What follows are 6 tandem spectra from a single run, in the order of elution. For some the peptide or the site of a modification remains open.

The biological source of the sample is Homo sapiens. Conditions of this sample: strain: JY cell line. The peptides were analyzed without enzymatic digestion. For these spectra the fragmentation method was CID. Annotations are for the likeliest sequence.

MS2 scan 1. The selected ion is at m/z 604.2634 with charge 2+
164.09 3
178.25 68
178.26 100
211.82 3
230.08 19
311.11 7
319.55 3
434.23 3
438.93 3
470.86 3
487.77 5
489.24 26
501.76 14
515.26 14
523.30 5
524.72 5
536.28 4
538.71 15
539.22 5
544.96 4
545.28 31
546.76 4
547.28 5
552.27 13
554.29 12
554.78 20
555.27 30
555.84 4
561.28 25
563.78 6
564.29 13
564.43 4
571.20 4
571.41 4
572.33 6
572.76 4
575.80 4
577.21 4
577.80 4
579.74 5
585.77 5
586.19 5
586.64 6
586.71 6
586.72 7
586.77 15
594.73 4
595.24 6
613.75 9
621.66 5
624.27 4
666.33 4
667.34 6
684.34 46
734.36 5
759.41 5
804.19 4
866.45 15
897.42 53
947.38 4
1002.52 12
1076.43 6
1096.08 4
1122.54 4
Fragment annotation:
mz,ion
897.42,y7
538.71,b8 2+
311.11,b2
1076.43,b8
734.36,y6
947.38,b7
Candidates:
* YM[Oxidation]YEKESEL 75%

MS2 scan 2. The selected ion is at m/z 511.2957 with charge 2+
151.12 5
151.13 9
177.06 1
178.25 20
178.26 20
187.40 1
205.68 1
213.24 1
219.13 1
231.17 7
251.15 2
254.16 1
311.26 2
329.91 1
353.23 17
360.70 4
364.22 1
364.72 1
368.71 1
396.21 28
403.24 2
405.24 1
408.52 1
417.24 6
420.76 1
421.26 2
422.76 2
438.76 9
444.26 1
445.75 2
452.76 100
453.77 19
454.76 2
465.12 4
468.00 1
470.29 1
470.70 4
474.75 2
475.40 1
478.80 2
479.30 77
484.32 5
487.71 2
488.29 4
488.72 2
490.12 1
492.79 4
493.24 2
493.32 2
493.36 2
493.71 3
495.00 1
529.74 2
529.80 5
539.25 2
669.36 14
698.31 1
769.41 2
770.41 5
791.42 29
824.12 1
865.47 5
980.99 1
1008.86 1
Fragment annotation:
mz,ion
452.76,b7 2+
791.42,b6
396.21,b6 2+
353.23,b3
669.36,y5
231.17,y2
865.47,y7
254.16,b2
Candidates:
* RPVYFQLV 75%

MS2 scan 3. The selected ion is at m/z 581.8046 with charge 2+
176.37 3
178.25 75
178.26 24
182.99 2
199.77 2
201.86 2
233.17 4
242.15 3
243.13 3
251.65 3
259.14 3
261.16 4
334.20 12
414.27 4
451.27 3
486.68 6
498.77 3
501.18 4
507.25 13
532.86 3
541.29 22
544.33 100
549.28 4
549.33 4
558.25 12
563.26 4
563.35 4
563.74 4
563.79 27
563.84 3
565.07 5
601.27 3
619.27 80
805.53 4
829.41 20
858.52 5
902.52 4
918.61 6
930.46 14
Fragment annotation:
mz,ion
544.33,y5
619.27,b5
829.41,b7
930.46,b8
334.20,y3
601.27,b5-H2O
Candidates:
* TLM[Oxidation]EQPLTTL 75%

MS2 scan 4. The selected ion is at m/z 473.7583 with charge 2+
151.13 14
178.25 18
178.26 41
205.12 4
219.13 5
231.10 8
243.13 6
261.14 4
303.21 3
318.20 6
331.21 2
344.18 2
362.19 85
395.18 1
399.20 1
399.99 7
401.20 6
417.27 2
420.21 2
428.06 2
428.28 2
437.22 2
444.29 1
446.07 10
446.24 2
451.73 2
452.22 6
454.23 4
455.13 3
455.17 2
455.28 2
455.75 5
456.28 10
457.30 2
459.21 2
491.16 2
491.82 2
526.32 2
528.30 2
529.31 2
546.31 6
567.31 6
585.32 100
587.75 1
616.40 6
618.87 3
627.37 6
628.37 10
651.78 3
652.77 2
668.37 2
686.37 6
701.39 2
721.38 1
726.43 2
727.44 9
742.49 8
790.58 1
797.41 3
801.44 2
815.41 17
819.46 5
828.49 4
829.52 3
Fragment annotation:
mz,ion
585.32,b6
362.19,y3
815.41,b8
231.10,int(TE)
401.20,b4
546.31,y5
567.31,b6-H2O
686.37,b7
243.13,y2-H2O
261.14,y2
454.23,b5-H2O
797.41,b8-H2O
344.18,y3-H2O
528.30,y5-H2O
668.37,b7-H2O
Candidates:
* ALSEALTEL 80%

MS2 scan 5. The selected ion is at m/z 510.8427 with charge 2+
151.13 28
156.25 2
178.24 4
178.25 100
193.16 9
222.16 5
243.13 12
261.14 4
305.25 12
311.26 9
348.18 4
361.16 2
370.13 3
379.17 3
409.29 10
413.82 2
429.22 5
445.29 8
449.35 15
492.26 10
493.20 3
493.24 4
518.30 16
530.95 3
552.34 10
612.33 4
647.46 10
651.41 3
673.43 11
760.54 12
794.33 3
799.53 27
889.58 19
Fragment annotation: none
Candidates: unidentified

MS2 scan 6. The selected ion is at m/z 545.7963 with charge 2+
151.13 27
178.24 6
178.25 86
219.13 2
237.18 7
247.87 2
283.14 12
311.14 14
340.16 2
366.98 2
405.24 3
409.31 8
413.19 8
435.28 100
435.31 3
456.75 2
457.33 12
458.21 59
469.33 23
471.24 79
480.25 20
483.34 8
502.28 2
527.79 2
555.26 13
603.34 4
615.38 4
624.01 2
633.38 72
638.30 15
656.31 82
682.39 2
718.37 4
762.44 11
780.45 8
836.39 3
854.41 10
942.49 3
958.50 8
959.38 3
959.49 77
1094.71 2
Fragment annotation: none
Candidates: none found